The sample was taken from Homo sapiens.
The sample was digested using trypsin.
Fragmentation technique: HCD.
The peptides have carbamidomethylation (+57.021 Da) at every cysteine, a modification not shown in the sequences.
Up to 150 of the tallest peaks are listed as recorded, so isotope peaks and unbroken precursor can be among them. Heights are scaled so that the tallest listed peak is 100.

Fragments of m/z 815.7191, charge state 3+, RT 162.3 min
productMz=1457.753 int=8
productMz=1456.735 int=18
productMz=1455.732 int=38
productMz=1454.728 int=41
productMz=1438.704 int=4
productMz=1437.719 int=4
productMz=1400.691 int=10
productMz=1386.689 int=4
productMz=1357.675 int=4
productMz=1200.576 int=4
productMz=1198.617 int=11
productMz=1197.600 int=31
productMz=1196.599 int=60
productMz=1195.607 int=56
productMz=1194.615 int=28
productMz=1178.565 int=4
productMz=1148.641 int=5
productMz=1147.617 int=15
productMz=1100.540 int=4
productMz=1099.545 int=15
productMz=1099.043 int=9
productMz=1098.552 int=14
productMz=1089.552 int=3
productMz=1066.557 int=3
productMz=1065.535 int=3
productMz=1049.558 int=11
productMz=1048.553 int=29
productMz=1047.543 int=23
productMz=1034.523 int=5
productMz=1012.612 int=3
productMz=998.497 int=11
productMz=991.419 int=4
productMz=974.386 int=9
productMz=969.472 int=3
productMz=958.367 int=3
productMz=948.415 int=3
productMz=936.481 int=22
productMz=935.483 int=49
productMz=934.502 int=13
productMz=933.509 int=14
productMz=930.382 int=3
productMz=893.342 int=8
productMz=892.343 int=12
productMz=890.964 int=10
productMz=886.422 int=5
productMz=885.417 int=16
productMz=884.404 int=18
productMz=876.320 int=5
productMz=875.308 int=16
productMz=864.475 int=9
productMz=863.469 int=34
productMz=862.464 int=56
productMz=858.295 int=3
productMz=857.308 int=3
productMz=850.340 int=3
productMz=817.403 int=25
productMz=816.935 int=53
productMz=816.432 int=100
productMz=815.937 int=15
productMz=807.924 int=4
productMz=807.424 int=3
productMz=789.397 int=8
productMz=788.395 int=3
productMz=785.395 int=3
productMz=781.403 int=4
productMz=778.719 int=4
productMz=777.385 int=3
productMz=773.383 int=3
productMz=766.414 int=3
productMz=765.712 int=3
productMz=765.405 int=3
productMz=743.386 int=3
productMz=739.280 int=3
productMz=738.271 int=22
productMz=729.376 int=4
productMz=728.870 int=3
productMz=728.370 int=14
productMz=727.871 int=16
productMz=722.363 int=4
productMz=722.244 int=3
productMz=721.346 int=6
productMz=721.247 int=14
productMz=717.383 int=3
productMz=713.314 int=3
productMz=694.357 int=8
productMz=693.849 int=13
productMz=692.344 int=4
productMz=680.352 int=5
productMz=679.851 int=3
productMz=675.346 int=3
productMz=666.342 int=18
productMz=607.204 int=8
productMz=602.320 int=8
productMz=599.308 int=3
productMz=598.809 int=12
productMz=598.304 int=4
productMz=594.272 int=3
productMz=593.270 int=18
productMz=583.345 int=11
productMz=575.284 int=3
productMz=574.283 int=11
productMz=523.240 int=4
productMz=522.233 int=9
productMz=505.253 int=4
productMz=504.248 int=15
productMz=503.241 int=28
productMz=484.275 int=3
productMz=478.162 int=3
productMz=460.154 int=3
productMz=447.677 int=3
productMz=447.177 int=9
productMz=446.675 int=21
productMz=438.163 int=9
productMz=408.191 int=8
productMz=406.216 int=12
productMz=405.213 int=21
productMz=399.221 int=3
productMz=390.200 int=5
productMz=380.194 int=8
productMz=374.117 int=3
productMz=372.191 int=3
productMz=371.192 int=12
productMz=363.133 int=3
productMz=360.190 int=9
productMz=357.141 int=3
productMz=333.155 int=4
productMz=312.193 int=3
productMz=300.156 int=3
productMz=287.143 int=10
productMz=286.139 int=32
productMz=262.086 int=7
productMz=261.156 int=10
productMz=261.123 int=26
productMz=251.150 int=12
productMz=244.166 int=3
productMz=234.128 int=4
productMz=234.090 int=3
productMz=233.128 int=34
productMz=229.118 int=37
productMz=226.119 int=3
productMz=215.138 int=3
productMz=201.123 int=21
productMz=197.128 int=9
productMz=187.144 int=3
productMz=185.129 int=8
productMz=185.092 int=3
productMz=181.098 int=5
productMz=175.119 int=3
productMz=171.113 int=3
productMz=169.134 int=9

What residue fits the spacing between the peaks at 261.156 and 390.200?
A gap of 129.044 fits glutamate (E), residue mass 129.043.

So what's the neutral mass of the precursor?
The m/z less the proton mass (1.00728), all multiplied by 3, is 2444.135 Da.

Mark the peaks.
261.156 y2, 390.200 y3, 666.342 y5, 765.405 y6, 862.464 y7, 933.509 y8, 1047.543 y9, 1194.615 y10, 1357.675 y11, 1454.728 y12, 727.871 y12^2+, 262.086 b2, 363.133 b3, 478.162 b4, 607.204 b5, 721.247 b6, 892.343 b7, 446.675 b7^2+, 991.419 b8, 372.191 y3-H2O, 1437.719 y12-NH3, 460.154 b4-H2O, 875.308 b7-NH3, 438.163 b7-NH3^2+, 974.386 b8-NH3, 234.090 a2, 333.155 internal FNA, 360.190 internal VPY, 408.191 internal PYF, 522.233 internal PYFN, 593.270 internal PYFNA, 602.320 internal PVYLE, 447.177 b7^2+ 13C, 447.677 b7^2+ 13C2, 523.240 internal PYFN 13C, 594.272 internal PYFNA 13C, 722.244 b6 13C, 728.370 y12^2+ 13C, 728.870 y12^2+ 13C2, 729.376 y12^2+ 13C3, 863.469 y7 13C, 864.475 y7 13C2, 893.342 b7 13C, 1048.553 y9 13C, 1049.558 y9 13C2, 1455.732 y12 13C, 1456.735 y12 13C2

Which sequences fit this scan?
CTTDENK[Carbamyl]VPYFNAPVYLENK (95%); alternatively [Carbamyl]-CTTDENKVPYFNAPVYLENK (5%)
The peaks do not settle the modification site.

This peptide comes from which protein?
H/ACA ribonucleoprotein complex subunit 1 (GAR1, Q9NY12), residues 88 to 107.

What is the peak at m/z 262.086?
m/z 262.086 = b2; the first 2 residues (CT), charge 1+.